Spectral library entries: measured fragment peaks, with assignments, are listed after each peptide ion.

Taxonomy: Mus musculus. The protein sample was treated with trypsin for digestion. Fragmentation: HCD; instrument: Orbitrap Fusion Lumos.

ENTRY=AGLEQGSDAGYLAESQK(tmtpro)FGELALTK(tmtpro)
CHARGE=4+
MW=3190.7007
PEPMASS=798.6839
Product m/z & Rel. Int. & label \\
102.05 & 0.05 & imm. E \\
120.08 & 0.10 & imm. F \\
136.08 & 0.21 & imm. Y \\
157.13 & 0.06 & internal LA-28 \\
178.26 & 0.28 &  \\
185.13 & 0.10 & internal LA \\
201.09 & 0.07 & internal AE \\
215.14 & 0.06 & internal LT \\
230.17 & 0.09 &  \\
242.15 & 0.07 & b3 \\
243.13 & 0.11 & internal LE \\
300.16 & 0.10 & internal GLE \\
305.21 & 0.18 & whole tag \\
314.17 & 0.06 & internal LAE \\
334.14 & 0.08 & internal FGE \\
371.19 & 0.12 & b4 \\
388.29 & 0.29 &  \\
451.32 & 0.79 & y1 \\
499.25 & 0.05 & b5 \\
552.37 & 1.00 & y2 \\
561.37 & 0.06 & internal QK(tmtpro) \\
617.29 & 0.05 &  \\
647.44 & 0.06 & y3-18 \\
648.40 & 0.11 & internal SQK(tmtpro) \\
665.45 & 0.44 & y3 \\
718.48 & 0.05 & y4-18 \\
736.49 & 0.25 & y4 \\
766.44 & 0.09 & internal K(tmtpro)FGE \\
777.44 & 0.09 & internal ESQK(tmtpro) \\
829.37 & 0.07 & b9 \\
848.48 & 0.09 &  \\
849.57 & 0.08 & y5 \\
886.39 & 0.11 & b10 \\
981.53 & 0.10 &  \\
1031.44 & 0.09 & b11-18 \\
1035.64 & 0.07 & y7 \\
1049.45 & 0.26 & b11 \\
1162.54 & 0.07 & b12 \\
1181.63 & 0.06 &  \\
1294.70 & 0.05 &  \\
Est. probability: 99%